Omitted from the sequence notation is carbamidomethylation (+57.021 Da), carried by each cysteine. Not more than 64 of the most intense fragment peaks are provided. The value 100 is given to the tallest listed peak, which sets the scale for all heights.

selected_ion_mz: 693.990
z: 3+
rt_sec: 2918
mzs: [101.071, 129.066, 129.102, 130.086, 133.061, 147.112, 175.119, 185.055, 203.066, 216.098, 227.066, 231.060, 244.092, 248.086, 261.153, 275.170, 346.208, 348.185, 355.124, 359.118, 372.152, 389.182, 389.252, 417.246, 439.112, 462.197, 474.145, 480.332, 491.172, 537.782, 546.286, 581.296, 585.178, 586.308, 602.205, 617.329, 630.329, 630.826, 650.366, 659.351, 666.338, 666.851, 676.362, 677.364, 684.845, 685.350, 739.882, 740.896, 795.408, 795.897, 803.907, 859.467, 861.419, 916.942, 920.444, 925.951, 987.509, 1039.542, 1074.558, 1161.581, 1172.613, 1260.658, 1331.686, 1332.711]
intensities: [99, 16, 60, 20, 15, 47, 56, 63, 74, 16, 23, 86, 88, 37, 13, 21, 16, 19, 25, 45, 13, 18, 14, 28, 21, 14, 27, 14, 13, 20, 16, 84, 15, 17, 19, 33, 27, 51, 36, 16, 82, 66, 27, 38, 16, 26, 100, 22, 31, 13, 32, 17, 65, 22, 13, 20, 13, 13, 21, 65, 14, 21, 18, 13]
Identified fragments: 739.882 [y14^2], 101.071 [imm. Q], 244.092 [internal DQ], 231.060 [b2], 581.296 [y11^2], 666.338 [y13^2], 203.066 [a2], 861.419 [y16^2], 1161.581 [y11], 129.102 [y1-18], 630.826 [y12^2], 147.112 [y1], 359.118 [b3], 617.329 [y6], 803.907 [y15^2], 795.408 [y15-17^2], 417.246 [y4], 474.145 [b4], 916.942 [y17-17^2], 1074.558 [y10], 275.170 [y2], 1260.658 [y12], 537.782 [y10^2], 130.086 [y1-17], 602.205 [b5], 1331.686 [y13], 859.467 [y8], 546.286 [y5], 216.098 [internal SQ], 346.208 [y3], 585.178 [b5-17], 462.197 [internal DQFA], 987.509 [y9], 372.152 [internal QDQ]
Call: DDQDQFAVSSQNKAEAAQK [0.99]
Modified residues: none
Chemical formula: C85H134N26O35
Matched intensity: 65%
Bonds covered: 16 of 18
Order taken from the database: N12-K13

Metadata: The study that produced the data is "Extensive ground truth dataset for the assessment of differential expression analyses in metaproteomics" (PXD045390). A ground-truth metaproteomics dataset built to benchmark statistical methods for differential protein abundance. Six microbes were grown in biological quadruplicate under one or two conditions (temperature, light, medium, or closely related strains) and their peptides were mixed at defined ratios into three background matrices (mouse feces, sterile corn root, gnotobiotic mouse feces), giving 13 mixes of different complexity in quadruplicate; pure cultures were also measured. The protease used was trypsin. MS/MS on Orbitrap Exploris 480, fragmentation by HCD.